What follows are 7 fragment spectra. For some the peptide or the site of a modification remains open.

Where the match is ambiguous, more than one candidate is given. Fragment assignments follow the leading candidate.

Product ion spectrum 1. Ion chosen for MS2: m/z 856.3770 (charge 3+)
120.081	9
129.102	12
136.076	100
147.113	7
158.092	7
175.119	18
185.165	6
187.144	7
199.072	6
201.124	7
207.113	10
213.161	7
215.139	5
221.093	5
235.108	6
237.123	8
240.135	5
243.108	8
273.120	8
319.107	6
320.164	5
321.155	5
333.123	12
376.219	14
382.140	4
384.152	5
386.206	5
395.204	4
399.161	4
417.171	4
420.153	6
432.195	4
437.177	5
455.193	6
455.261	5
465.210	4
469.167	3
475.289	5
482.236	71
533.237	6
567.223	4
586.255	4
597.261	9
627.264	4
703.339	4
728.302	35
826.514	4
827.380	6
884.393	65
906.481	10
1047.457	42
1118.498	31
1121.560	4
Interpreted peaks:
  175.119 y1+
  395.204 y3+
  482.236 y4+
  597.261 y5+
  728.302 y6+
  827.380 y7+
  884.393 y8+
  1047.457 y9+
  1118.498 y10+
  201.124 b2+
  386.206 b4+
  533.237 b5+
  158.092 y1-NH3+
  321.155 y2-NH3+
  465.210 y4-NH3+
  240.135 b3-H2O+
  703.339 b7-CH4SO+
  207.113 int(FS-CO)
  221.093 int(YG)
  235.108 int(FS)
  273.120 int(SGQ)
  320.164 int(YGV)
  333.123 int(GQM[+15.9949])
  382.140 int(M[+15.9949]FS)
  420.153 int(SGQM[+15.9949])
  455.193 int(YAYG)
  120.081 imm. F
  136.076 imm. Y
Match: LSGQM[+15.9949]FSTGSGNTYAYGVMDSGYR via the M+2 peak (confidence 0.98)
Residues the ladder does not order: L1-S2, G3-Q4, F6-Y14, G22-Y23

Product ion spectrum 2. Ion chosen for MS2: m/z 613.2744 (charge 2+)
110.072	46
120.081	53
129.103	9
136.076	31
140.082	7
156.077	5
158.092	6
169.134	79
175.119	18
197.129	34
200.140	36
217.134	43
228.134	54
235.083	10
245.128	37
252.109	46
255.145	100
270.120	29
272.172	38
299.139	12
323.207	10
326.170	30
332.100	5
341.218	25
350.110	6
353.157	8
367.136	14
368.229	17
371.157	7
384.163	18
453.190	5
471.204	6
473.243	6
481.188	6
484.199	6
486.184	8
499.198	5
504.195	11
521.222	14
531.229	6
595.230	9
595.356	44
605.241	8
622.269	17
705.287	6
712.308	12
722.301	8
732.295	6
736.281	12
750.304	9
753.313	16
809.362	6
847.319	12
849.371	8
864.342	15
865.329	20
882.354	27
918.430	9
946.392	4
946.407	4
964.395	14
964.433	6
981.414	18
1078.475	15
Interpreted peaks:
  270.120 y2+
  384.163 y3+
  521.222 y4+
  622.269 y5+
  753.313 y6+
  882.354 y7+
  981.414 y8+
  1078.475 y9+
  245.128 b2+
  473.243 b4+
  252.109 y2-H2O+
  367.136 y3-NH3+
  504.195 y4-NH3+
  605.241 y5-NH3+
  736.281 y6-NH3+
  864.342 y7-H2O+
  865.329 y7-NH3+
  964.395 y8-NH3+
  531.229 y9-NH3++
  217.134 a2+
  326.170 int(PVE)
  353.157 int(THN)
  484.199 int(MTHN)
  499.198 int(EMTH)
  110.072 imm. H
  120.081 imm. F
Match: FPVEMTHNHN (confidence 0.99)
Mass error: -0.3 ppm
Residues the ladder does not order: H9-N10

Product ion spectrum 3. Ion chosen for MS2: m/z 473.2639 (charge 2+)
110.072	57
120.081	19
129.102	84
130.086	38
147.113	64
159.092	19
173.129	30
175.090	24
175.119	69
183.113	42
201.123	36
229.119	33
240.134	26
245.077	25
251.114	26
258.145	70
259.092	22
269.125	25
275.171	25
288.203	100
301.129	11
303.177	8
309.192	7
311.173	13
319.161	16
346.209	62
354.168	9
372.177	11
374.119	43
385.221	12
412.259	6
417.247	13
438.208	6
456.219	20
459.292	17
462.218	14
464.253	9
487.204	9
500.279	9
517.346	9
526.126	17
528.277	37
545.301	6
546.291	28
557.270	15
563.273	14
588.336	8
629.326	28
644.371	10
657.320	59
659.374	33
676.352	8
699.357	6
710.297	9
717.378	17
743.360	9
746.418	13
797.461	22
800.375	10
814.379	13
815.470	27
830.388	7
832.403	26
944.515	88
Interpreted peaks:
  175.119 y1+
  288.203 y2+
  417.247 y3+
  546.291 y4+
  659.374 y5+
  815.470 y6+
  528.277 b4+
  657.320 b5+
  797.461 y6-H2O+
  269.125 b2-NH3+
  500.279 a4+
  629.326 a5+
  464.253 precursor-NH3++
  944.515 precursor+
  354.168 int(IEE-H2O)
  372.177 int(IEE)
Match: ERIEEIR via the M+1 peak (confidence 0.50); else ERLEEIR via the M+1 peak (confidence 0.50)

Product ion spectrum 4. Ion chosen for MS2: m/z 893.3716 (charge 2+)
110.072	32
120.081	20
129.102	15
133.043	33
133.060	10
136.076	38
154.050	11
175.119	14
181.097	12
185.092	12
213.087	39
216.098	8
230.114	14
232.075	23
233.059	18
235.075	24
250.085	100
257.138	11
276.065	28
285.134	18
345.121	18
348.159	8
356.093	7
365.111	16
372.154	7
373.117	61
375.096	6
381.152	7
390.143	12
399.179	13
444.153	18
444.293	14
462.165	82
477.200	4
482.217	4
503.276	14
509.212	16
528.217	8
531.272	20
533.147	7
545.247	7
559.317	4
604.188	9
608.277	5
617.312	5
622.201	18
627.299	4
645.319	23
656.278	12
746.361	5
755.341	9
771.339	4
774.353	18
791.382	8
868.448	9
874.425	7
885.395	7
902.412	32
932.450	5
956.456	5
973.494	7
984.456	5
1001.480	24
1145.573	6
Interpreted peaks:
  250.085 y2+
  365.111 y3+
  462.165 y4+
  622.201 y5+
  531.272 b4+
  645.319 b5+
  774.353 b6+
  902.412 b7+
  1001.480 b8+
  232.075 y2-H2O+
  444.153 y4-H2O+
  604.188 y5-H2O+
  627.299 b5-H2O+
  885.395 b7-NH3+
  984.456 b8-NH3+
  503.276 a4+
  746.361 a6+
  874.425 a7+
  973.494 a8+
  185.092 int(PD-CO)
  213.087 int(PD)
  257.138 int(FH-CO)
  276.065 int(DC[+57.0215])
  285.134 int(FH)
  372.154 int(NEQ)
  373.117 int(C[+57.0215]PD)
  381.152 int(HNE)
  399.179 int(FHN)
  509.212 int(HNEQ)
  528.217 int(FHNE)
  533.147 int(C[+57.0215]PDC[+57.0215])
  110.072 imm. H
  120.081 imm. F
  133.043 imm. C(cam)
  136.076 imm. Y
Match: FVFHNEQVYC[+57.0215]PDC[+57.0215]A (confidence 0.99)
Mass error: -0.0 ppm
Residues the ladder does not order: F1-H4, C13-A14

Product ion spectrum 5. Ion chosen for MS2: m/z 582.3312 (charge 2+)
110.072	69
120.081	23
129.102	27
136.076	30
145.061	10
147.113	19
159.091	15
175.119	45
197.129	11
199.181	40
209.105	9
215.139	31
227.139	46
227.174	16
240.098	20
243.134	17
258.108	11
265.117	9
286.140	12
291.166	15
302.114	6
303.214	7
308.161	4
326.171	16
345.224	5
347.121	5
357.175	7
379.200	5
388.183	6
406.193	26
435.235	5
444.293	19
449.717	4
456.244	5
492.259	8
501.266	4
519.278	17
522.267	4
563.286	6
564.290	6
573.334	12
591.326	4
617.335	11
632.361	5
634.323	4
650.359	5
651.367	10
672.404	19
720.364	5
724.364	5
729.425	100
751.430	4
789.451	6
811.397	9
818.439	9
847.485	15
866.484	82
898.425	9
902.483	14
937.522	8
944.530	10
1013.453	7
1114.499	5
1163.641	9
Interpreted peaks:
  175.119 y1+
  345.224 y3+
  444.293 y4+
  573.334 y5+
  672.404 y6+
  729.425 y7+
  866.484 y8+
  937.522 y9+
  227.139 b2+
  435.235 b4+
  492.259 b5+
  591.326 b6+
  720.364 b7+
  209.105 int(AH)
  286.140 int(GVE)
  110.072 imm. H
Match: [+27.9949]-VVAHGVEVAVR (confidence 0.85)
Mass error: +1.7 ppm
Residues the ladder does not order: V1-V2, A9-V10

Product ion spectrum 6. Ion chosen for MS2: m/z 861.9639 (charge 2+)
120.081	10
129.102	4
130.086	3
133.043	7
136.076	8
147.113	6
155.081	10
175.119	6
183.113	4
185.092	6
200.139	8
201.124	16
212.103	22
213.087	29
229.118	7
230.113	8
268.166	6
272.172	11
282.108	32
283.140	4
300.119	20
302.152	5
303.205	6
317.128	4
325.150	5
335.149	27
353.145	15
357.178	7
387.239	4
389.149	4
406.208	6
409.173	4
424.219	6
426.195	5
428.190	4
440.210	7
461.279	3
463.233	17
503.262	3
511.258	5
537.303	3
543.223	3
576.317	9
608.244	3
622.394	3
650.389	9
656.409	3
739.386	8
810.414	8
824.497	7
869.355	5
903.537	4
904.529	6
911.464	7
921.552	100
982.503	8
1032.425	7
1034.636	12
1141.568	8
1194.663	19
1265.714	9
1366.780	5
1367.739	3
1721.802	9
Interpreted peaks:
  175.119 y1+
  272.172 y2+
  656.409 y6+
  824.497 y8+
  921.552 y9+
  461.279 y9++
  1034.636 y10+
  1194.663 y11+
  1265.714 y12+
  229.118 b2+
  357.178 b3+
  903.537 y9-H2O+
  904.529 y9-NH3+
  440.210 b4-H2O+
  201.124 a2+
  212.103 int(AGT-H2O)
  230.113 int(AGT)
  424.219 int(PPAGT)
  537.303 int(PPAGTI)
  133.043 imm. C(cam)
Match: N[+0.9840]IQTAC[+57.0215]LPPAGTILPR (confidence 0.98)
Mass error: -0.1 ppm
Residues the ladder does not order: N1-I2, P9-A10, G11-L14

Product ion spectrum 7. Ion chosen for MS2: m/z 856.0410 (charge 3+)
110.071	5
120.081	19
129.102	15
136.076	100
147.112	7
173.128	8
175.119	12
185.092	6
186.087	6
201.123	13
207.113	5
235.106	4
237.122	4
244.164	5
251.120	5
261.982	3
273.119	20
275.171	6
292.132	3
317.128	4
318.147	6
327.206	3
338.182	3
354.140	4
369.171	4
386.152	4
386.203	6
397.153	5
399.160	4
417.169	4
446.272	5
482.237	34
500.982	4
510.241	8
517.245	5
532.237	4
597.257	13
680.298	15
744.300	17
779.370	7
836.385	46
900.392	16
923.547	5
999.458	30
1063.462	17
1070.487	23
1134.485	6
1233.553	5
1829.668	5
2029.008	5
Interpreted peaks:
  175.119 y1+
  338.182 y2+
  482.237 y4+
  597.257 y5+
  744.300 y6+
  900.392 y8+
  1063.462 y9+
  532.237 y9++
  1134.485 y10+
  201.123 b2+
  386.203 b4+
  517.245 b5+
  680.298 y6-CH4SO+
  779.370 y7-CH4SO+
  999.458 y9-CH4SO+
  1070.487 y10-CH4SO+
  1233.553 y11-CH4SO+
  369.171 b4-NH3+
  173.128 a2+
  186.087 int(GQ)
  207.113 int(FS-CO)
  235.106 int(FS)
  273.119 int(SGQ)
  292.132 int(AYG)
  317.128 int(GQM)
  120.081 imm. F
  136.076 imm. Y
Match: LSGQMFSTGSGNTYAYGVM[+15.9949]DSGYR via the M+1 peak (confidence 0.90)
Residues the ladder does not order: L1-S2, G3-Q4, F6-Y14, G17-V18, S21-G22

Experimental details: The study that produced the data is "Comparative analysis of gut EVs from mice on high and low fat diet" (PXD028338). The material is from Mus musculus. Recorded for this sample: material: small intestine-derived extracellular vesicles; treatment: high-fat diet; extract: ultracentrifugation and sucrose cushion EV pellet. Proteolysis was carried out with trypsin. The data come from Q Exactive HF.